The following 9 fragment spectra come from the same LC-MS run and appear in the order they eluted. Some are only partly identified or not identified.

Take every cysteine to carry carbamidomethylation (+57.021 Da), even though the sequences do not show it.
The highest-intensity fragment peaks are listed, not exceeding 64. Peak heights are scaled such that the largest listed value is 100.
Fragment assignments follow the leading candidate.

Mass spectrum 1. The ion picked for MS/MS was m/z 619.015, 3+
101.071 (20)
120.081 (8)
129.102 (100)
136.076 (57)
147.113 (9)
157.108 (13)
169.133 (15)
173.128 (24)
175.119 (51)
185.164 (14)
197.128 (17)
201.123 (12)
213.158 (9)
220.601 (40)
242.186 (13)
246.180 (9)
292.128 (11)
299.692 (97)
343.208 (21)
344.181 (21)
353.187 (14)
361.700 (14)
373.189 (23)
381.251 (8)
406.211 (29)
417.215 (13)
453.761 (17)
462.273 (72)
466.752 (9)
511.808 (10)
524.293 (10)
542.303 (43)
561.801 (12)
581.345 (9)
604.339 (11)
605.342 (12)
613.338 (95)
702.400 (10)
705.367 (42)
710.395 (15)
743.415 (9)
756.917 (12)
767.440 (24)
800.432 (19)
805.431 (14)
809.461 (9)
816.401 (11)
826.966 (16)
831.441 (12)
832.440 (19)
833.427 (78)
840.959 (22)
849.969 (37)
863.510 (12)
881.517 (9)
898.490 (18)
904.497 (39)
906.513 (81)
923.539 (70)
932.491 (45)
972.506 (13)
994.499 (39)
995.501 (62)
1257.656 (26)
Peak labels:
175.119  y1
299.692  y5 2+
923.539  y8
462.273  y8 2+
511.808  y9 2+
743.415  y13 2+
800.432  y15 2+
849.969  y16 2+
542.303  b6
705.367  b7
353.187  b7 2+
833.427  b8
417.215  b8 2+
932.491  b9
466.752  b9 2+
1257.656  b12
840.959  b16 2+
157.108  y1-H2O
581.345  y5-NH3
710.395  y6-NH3
809.461  y7-NH3
906.513  y8-NH3
453.761  y8-NH3 2+
120.081  b2-NH3 2+
524.293  b6-H2O
344.181  b7-H2O 2+
816.401  b8-NH3
832.440  b16-NH3 2+
805.431  a8
904.497  a9
613.338  p-NH3 3+
169.133  int VP-CO
197.128  int VP
292.128  int YQ
101.071  immonium Q
136.076  immonium Y
Interpretation: RVGGATYQVPVEVR[Methyl]PGR
Estimated confidence: 0.55
Could also be: RVGGATYQVPVEVRPGR[Methyl] (0.05)
Localization is not certain.

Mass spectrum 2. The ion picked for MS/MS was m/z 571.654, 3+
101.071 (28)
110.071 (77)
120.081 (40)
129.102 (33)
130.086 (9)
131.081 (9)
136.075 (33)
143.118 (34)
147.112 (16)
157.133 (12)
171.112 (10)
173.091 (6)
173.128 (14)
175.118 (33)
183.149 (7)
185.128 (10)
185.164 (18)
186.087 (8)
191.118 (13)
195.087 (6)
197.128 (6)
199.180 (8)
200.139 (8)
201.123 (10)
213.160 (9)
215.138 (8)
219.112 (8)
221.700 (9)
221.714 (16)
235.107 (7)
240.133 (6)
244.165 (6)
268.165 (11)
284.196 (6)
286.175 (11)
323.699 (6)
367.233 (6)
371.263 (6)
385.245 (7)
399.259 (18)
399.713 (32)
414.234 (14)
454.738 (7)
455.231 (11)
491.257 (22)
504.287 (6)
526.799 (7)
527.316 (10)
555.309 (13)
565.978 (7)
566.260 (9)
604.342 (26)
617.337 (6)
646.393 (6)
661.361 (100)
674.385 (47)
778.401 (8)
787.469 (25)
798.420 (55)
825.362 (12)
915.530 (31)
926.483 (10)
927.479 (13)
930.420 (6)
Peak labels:
175.118  y1
491.257  y4
604.342  y5
661.361  y6
798.420  y7
399.713  y7 2+
926.483  y8
414.234  b4
527.316  b5
674.385  b6
787.469  b7
915.530  b8
526.799  b9 2+
555.309  b10 2+
454.738  y8-H2O 2+
455.231  y8-NH3 2+
268.165  b3-NH3
129.102  a2
646.393  a6
565.978  p-NH3 3+
143.118  int GL-CO
171.112  int GL
195.087  int HG
197.128  int LT-H2O
215.138  int LT
101.071  immonium Q
110.071  immonium H
120.081  immonium F
Interpretation: VGKD[Methyl]LFIQHGLTTNR
Estimated confidence: 0.55
Could also be: VGK[Methyl]DLFIQHGLTTNR (0.25)
Localization is not certain.

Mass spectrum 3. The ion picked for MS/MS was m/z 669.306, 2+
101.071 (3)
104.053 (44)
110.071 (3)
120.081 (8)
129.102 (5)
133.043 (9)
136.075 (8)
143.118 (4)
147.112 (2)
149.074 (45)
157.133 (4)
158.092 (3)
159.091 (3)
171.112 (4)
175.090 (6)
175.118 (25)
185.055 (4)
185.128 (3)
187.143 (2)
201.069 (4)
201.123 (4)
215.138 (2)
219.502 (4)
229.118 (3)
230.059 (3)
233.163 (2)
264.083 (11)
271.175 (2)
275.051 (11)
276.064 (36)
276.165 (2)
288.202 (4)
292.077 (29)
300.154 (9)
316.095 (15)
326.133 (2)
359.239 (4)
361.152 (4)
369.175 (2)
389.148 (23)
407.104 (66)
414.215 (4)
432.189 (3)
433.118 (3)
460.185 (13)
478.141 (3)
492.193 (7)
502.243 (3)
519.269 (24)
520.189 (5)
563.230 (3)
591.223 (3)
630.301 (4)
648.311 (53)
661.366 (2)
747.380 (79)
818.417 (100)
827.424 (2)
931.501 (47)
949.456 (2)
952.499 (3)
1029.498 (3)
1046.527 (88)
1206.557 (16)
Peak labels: -
Interpretation: no peptide assigned

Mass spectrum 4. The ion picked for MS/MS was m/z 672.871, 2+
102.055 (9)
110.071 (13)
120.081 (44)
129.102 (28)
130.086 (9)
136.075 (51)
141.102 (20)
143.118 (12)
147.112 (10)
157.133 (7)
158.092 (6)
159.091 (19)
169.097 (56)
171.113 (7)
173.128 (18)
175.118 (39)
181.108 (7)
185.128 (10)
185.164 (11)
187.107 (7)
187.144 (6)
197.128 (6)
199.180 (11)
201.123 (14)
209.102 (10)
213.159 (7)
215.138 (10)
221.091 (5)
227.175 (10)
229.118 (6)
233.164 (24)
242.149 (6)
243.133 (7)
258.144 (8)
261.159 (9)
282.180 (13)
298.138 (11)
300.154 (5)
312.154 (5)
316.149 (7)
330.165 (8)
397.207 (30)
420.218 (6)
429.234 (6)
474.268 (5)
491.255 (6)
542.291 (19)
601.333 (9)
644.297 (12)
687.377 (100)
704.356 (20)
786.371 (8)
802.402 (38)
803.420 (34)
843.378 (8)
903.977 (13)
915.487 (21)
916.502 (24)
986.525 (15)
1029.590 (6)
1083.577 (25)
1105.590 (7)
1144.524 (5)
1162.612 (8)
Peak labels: -
Interpretation: unidentified

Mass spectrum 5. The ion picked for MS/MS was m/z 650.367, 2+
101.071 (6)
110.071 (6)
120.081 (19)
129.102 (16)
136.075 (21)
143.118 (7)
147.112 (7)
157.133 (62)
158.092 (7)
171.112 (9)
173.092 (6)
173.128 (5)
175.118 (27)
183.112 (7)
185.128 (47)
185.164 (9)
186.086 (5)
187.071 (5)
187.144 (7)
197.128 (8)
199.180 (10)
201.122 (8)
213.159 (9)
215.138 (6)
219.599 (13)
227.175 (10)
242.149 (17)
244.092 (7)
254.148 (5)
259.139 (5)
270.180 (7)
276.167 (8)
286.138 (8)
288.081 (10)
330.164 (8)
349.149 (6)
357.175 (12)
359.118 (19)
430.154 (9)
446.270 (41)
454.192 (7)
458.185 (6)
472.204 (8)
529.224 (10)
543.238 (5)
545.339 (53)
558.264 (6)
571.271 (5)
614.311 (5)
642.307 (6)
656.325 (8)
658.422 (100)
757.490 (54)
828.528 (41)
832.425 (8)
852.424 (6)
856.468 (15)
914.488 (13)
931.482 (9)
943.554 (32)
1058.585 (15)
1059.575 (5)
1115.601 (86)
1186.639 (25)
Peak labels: -
Interpretation: unassigned

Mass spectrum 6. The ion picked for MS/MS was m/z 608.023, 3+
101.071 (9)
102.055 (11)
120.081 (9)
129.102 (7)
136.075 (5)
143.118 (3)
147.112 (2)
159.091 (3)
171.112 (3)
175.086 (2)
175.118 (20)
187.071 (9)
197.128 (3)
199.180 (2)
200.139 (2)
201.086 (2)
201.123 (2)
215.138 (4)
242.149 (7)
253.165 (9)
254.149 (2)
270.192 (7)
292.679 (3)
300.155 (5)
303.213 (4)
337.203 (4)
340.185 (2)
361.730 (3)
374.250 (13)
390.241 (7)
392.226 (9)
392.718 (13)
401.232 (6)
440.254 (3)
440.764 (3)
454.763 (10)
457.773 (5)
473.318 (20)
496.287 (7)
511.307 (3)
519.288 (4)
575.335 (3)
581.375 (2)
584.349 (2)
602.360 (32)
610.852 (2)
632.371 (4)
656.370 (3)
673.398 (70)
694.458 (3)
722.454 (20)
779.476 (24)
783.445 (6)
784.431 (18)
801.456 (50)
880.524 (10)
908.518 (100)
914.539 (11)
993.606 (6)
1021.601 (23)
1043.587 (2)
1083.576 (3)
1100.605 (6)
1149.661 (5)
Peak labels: -
Interpretation: no peptide assigned

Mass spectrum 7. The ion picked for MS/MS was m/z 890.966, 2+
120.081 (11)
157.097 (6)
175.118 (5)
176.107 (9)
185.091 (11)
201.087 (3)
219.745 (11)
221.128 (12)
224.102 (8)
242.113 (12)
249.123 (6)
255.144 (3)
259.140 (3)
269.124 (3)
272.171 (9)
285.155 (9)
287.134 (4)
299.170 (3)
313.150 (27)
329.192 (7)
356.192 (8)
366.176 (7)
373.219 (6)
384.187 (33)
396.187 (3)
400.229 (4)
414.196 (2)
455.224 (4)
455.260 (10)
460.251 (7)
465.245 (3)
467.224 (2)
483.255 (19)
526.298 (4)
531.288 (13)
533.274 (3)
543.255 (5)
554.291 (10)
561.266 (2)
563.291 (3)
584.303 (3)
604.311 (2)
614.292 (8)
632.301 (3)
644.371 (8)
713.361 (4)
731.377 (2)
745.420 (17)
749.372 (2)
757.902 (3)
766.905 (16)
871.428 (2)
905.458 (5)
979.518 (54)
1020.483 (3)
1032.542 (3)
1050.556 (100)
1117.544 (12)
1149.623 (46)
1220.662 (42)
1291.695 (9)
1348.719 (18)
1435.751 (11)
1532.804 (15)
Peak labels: -
Interpretation: unknown

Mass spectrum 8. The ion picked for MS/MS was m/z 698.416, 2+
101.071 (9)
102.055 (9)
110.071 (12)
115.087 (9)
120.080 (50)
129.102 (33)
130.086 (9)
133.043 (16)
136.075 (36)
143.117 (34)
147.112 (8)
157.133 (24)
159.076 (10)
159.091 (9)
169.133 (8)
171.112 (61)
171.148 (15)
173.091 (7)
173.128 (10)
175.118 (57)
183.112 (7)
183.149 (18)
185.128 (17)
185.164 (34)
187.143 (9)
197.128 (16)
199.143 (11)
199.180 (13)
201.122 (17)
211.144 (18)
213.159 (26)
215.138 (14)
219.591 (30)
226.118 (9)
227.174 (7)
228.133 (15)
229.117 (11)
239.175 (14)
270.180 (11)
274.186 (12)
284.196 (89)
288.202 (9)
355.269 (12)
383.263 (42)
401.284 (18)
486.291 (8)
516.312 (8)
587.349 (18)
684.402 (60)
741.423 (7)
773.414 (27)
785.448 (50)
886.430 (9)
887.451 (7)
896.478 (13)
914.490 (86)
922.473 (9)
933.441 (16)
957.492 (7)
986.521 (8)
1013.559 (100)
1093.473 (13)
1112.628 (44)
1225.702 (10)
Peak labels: -
Interpretation: none found

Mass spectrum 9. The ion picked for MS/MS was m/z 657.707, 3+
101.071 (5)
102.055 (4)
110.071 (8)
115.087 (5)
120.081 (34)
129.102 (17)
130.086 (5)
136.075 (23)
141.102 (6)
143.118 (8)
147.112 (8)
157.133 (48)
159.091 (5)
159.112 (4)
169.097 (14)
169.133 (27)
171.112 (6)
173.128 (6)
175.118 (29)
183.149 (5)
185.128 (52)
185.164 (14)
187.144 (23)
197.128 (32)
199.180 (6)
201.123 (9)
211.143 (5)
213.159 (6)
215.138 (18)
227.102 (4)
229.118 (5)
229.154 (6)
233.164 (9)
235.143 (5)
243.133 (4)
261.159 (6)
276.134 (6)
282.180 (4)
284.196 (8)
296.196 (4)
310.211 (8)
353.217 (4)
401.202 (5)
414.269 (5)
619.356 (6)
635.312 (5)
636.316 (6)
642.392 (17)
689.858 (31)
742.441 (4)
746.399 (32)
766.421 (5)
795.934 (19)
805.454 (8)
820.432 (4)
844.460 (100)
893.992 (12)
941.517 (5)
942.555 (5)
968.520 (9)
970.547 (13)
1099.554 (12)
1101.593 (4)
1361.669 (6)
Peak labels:
175.118  y1
619.356  y5
766.421  y6
689.858  y11 2+
746.399  y12 2+
795.934  y13 2+
844.460  y14 2+
893.992  y15 2+
185.128  b2
284.196  b3
1361.669  y11-NH3
157.133  a2
169.133  int VP-CO
183.149  int LP-CO
185.164  int IV-CO
197.128  int VP
211.143  int LP
213.159  int IV
296.196  int VPV
310.211  int IVP
102.055  immonium E
120.081  immonium F
136.075  immonium Y
Interpretation: AIVPVLPTRED[Methyl]FPYAIR
Estimated confidence: 0.35
Could also be: AIVPVLPTR[Methyl]EDFPYAIR (0.15); AIVPVLPTRE[Methyl]DFPYAIR (0.15); ALVPVLPTRE[Methyl]DFPYAIR (0.15)

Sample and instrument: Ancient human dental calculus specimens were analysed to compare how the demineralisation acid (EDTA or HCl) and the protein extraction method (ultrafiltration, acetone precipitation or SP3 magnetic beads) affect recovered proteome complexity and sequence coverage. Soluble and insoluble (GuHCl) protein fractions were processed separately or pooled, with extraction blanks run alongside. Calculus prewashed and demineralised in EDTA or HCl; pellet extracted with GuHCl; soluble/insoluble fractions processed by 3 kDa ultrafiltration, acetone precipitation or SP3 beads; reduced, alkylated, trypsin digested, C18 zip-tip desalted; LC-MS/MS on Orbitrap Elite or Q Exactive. Conditions of this sample: organism: Homo sapiens; material: ancient dental calculus; protein fraction: insoluble (GuHCl). Enzymatic digestion was performed using trypsin.